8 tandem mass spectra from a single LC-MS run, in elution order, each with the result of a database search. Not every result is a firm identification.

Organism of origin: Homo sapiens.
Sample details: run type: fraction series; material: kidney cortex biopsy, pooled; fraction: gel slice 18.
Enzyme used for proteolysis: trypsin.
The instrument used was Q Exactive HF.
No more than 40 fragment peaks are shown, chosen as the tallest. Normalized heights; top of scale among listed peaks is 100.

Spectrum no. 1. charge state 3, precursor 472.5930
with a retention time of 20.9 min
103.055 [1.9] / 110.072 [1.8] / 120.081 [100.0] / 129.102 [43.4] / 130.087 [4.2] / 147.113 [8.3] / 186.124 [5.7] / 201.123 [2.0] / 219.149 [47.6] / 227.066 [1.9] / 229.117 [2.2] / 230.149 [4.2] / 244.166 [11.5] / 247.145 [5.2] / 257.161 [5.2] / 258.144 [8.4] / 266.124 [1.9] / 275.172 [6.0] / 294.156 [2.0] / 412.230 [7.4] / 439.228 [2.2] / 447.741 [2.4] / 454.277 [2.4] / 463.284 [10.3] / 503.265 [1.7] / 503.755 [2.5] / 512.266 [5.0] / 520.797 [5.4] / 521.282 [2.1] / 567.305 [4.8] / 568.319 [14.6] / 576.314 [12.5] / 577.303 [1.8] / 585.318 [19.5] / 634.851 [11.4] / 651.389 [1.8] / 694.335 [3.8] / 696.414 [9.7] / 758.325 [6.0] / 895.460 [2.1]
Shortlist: {"FVEDTKKGVHQK": "99%"}
Molecular formula: C63H102N18O19; Monoisotopic mass: 1414.7569 Da; Error: +0.2 ppm; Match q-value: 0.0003; Protein: Carbonyl reductase [NADPH] 1 (CBR1, P16152); Position in protein: 175-186
Assigned peaks:
Imm-F 120.081
a2 219.149
y1-18 129.102
y10^2 585.318
y5 568.319
y10-18^2 576.314
y11^2 634.851
y8^2 463.284
y6 696.414
y2-17 258.144
y1 147.113
y3 412.230
y2 275.172
int. KG 186.124
y9^2 520.797
b2 247.145
y2-18 257.161
y1-17 130.087
int. TK 230.149
y8-18^2 454.277
int. VE 229.117
int. GVH 294.156
int. VE-28 201.123
int. HQ 266.124
Imm-H 110.072

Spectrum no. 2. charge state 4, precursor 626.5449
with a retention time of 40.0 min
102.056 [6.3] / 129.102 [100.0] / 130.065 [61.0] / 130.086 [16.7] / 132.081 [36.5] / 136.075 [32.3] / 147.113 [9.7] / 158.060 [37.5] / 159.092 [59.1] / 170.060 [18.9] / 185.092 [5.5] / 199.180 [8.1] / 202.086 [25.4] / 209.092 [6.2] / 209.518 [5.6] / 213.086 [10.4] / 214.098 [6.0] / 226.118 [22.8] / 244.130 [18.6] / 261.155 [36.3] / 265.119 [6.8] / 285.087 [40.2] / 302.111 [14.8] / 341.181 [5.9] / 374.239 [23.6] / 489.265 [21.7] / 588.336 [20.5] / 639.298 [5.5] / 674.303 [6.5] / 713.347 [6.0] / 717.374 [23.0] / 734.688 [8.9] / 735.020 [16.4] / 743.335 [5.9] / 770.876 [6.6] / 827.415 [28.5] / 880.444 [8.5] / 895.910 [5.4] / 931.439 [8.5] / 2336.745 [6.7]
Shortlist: {"WDPDKAGDKPHM[Oxidation]QTYEVDLNK": "99%"}
Molecular formula: C109H163N29O37S; Monoisotopic mass: 2502.1485 Da; Error: +0.8 ppm; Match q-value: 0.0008; Protein: Succinate dehydrogenase [ubiquinone] iron-sulfur subunit, mitochondrial (SDHB, P21912); Position in protein: 47-67
Assigned peaks:
y1-18 129.102
Imm-W 159.092
y2 261.155
Imm-Y 136.075
y3 374.239
y6 717.374
y4 489.265
y5 588.336
y2-17 244.130
y1-17 130.086
y19^3+i 735.020
b2 302.111
y1 147.113
y19^3 734.688
y16^2 931.439
y7 880.444
Imm-E 102.056
int. PDK 341.181

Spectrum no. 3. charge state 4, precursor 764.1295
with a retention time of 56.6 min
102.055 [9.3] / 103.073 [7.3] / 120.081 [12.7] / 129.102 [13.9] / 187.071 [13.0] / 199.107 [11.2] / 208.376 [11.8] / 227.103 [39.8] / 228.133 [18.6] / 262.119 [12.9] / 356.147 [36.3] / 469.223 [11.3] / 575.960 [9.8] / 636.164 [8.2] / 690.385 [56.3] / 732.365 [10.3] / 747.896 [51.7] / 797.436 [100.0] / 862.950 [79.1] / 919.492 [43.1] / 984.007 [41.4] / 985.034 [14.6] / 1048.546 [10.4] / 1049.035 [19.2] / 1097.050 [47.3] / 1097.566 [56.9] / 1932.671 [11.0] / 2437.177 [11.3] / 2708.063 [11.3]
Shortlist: {"LNFNGEGEPEELMVDNWRPAQPLKNR": "90%"}
Molecular formula: C133H205N39O42S; Monoisotopic mass: 3052.4825 Da; Error: +2.1 ppm; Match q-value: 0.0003; Protein: Carbonic anhydrase 2 (CA2, P00918); Position in protein: 228-253
Assigned peaks:
y13^2 797.436
y14^2 862.950
y11^2 690.385
y12^2 747.896
y18^2 1097.050
y15^2 919.492
y16^2 984.007
int. EP 227.103
int. EPE 356.147
b2 228.133
int. GE 187.071
int. NF 262.119
Imm-F 120.081
int. EP-28 199.107
Imm-E 102.055

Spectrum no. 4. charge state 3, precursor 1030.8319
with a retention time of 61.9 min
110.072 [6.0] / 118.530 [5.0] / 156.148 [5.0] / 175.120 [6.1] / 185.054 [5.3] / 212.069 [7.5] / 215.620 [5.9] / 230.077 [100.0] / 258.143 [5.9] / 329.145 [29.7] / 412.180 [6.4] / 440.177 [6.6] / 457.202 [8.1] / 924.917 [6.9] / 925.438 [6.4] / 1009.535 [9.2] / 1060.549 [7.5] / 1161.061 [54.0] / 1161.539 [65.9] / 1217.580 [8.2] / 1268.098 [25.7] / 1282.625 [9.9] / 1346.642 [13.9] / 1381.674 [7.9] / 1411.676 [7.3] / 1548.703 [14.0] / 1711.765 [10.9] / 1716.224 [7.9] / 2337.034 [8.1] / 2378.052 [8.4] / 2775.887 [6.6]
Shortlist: {"DNVAGVTLPVFEHYHEGTDSYELTGLAR": "90%"}
Molecular formula: C137H204N36O46; Monoisotopic mass: 3089.4730 Da; Error: +0.3 ppm; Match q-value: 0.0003; Protein: V-type proton ATPase subunit D (ATP6V1D, Q9Y5K8); Position in protein: 99-126
Assigned peaks:
b2 230.077
y20^2 1161.061
b3 329.145
y22^2 1268.098
y14 1548.703
y15 1711.765
y12 1282.625
y9 1009.535
y21^2 1217.580
b5 457.202
y25^2 1381.674
b2-18 212.069
y13 1411.676
y16^2 924.917
b5-17 440.177
y1 175.120
Imm-H 110.072
int. GVT 258.143

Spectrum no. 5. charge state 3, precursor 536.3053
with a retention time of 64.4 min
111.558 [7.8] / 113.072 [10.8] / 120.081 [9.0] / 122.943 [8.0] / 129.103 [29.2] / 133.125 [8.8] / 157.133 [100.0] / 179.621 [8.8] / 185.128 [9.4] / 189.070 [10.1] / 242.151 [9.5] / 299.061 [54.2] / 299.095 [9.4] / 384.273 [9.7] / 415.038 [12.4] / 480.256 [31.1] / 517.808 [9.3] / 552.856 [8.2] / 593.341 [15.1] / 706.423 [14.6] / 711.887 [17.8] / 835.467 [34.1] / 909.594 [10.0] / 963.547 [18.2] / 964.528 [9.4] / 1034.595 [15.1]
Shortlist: {"AIGMSLAKELIFSAR": "99%"}
Molecular formula: C72H123N19O20S; Monoisotopic mass: 1605.8912 Da; Error: +1.8 ppm; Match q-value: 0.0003; Protein: Methylglutaconyl-CoA hydratase, mitochondrial (AUH, Q13825); Position in protein: 227-241
Assigned peaks:
a2 157.133
y7 835.467
y4 480.256
y8 963.547
y13^2 711.887
y5 593.341
y9 1034.595
y6 706.423
int. GM 189.070
b3 242.151
b2 185.128
y9^2 517.808
Imm-F 120.081

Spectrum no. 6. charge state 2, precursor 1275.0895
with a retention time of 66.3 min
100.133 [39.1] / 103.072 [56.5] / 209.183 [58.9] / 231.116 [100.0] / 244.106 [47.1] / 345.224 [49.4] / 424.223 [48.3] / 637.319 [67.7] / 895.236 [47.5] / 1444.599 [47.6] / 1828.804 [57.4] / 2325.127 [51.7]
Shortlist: {"MVIWGANAYVTDEDSM[Oxidation]IYEGIR": "60%", "something unlisted": "40%"}
Assigned peaks:
b2 231.116
y5 637.319
y3 345.224
y12 1444.599

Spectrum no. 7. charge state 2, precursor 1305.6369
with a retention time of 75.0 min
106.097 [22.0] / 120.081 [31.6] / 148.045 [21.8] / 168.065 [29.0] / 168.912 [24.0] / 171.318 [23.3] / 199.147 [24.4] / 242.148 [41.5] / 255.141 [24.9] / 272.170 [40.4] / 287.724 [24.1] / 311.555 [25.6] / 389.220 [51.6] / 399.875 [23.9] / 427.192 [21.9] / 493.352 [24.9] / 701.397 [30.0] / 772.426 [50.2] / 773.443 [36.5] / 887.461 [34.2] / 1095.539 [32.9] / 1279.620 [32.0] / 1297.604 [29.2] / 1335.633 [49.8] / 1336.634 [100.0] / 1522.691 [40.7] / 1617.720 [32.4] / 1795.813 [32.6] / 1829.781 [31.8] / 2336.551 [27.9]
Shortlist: {"QLFIGGEAC[Carbamidomethyl]LWGEYVDATNLTPR": "90%"}
Molecular formula: C117H176N30O36S; Monoisotopic mass: 2609.2584 Da; Error: +0.3 ppm; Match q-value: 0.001; Protein: Beta-hexosaminidase subunit beta (HEXB, P07686); Position in protein: 479-501
Assigned peaks:
b3 389.220
y7 772.426
y12 1335.633
b2 242.148
y2 272.170
y8 887.461
Imm-F 120.081
y6 701.397
y2-17 255.141

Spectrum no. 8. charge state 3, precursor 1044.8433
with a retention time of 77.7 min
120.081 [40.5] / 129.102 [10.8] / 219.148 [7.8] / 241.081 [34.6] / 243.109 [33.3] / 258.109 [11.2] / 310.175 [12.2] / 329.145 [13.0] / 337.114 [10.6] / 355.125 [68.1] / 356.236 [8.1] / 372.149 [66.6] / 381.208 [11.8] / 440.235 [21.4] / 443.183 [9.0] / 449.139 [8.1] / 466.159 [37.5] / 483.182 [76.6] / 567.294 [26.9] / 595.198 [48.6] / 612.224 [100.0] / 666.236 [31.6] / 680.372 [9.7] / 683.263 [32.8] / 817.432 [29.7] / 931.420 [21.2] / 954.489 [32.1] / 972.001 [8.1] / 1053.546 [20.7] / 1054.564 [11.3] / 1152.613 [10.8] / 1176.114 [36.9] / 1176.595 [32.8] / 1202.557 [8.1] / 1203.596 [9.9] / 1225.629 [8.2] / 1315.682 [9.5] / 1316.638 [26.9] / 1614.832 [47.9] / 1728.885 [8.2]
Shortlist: {"[Gln->pyro-Glu]-QENQEAVGGFFSQIGELYVVHHLWAYK": "99%"}
Molecular formula: C147H206N36O41; Monoisotopic mass: 3131.5141 Da; Error: -1.9 ppm; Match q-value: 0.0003; Protein: Protein NipSnap homolog 1 (NIPSNAP1, Q9BPW8); Position in protein: 212-238
Assigned peaks:
b5 612.224
b4 483.182
b3 355.125
int. ENQ 372.149
b5-17 595.198
y13 1614.832
Imm-F 120.081
b4-17 466.159
y20^2 1176.114
b2 241.081
int. NQ 243.109
b6 683.263
y7 954.489
b6-17 666.236
y6 817.432
y4 567.294
y8 1053.546
int. QEA 329.145
y2 310.175
y3 381.208
int. QE 258.109
y9 1152.613
y1-18 129.102
b3-18 337.114
y5 680.372
y10 1315.682
y21^2 1225.629
y16^2 972.001